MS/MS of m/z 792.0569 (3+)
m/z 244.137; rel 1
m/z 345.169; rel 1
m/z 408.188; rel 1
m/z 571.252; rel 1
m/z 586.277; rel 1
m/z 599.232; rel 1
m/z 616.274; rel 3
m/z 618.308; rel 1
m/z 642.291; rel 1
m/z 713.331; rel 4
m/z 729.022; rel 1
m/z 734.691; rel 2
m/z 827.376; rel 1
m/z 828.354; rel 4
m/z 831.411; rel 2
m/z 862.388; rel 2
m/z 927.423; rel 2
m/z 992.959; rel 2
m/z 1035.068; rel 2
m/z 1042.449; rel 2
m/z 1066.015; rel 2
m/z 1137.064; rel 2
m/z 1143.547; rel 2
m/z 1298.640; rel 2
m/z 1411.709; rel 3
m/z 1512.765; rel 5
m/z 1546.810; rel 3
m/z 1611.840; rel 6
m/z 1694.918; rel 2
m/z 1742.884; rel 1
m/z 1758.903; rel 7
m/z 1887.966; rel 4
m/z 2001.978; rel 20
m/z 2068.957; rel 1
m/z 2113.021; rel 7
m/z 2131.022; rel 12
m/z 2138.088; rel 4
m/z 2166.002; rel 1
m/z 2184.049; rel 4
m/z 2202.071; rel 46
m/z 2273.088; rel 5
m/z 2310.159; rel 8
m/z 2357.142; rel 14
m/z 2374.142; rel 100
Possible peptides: {"TAAENEFVTLKKDVDAAYM(+15.99)NK": 0.99}
Mods: oxidation on M19; Theoretical neutral mass: 2373.1522 Da; Intensity explained: 84%; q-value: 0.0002; Neutral mass: 2373.149 Da; Residues the ladder does not order: M19-K21
Identified fragments:
m/z 244.137; rel 1; id unassigned
m/z 345.169; rel 1; id unassigned
m/z 408.188; rel 1; id y3
m/z 571.252; rel 1; id y4
m/z 586.277; rel 1; id unassigned
m/z 599.232; rel 1; id b6-NH3
m/z 616.274; rel 3; id unassigned
m/z 618.308; rel 1; id unassigned
m/z 642.291; rel 1; id y5
m/z 713.331; rel 4; id y6
m/z 729.022; rel 1; id unassigned
m/z 734.691; rel 2; id y19+++
m/z 827.376; rel 1; id unassigned
m/z 828.354; rel 4; id y7
m/z 831.411; rel 2; id b15++
m/z 862.388; rel 2; id b8
m/z 927.423; rel 2; id y8
m/z 992.959; rel 2; id unassigned
m/z 1035.068; rel 2; id unassigned
m/z 1042.449; rel 2; id y9
m/z 1066.015; rel 2; id y18++
m/z 1137.064; rel 2; id y20++
m/z 1143.547; rel 2; id unassigned
m/z 1298.640; rel 2; id y11
m/z 1411.709; rel 3; id y12
m/z 1512.765; rel 5; id y13
m/z 1546.810; rel 3; id b14
m/z 1611.840; rel 6; id y14
m/z 1694.918; rel 2; id unassigned
m/z 1742.884; rel 1; id unassigned
m/z 1758.903; rel 7; id y15
m/z 1887.966; rel 4; id y16
m/z 2001.978; rel 20; id y17
m/z 2068.957; rel 1; id unassigned
m/z 2113.021; rel 7; id y18-H2O
m/z 2131.022; rel 12; id y18
m/z 2138.088; rel 4; id unassigned
m/z 2166.002; rel 1; id unassigned
m/z 2184.049; rel 4; id y19-H2O
m/z 2202.071; rel 46; id y19
m/z 2273.088; rel 5; id y20
m/z 2310.159; rel 8; id unassigned
m/z 2357.142; rel 14; id unassigned
m/z 2374.142; rel 100; id precursor

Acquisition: Sample: Homo sapiens. Sample conditions: material: esophageal biopsy. The proteins underwent trypsin digestion. Spectra from timsTOF Pro 2.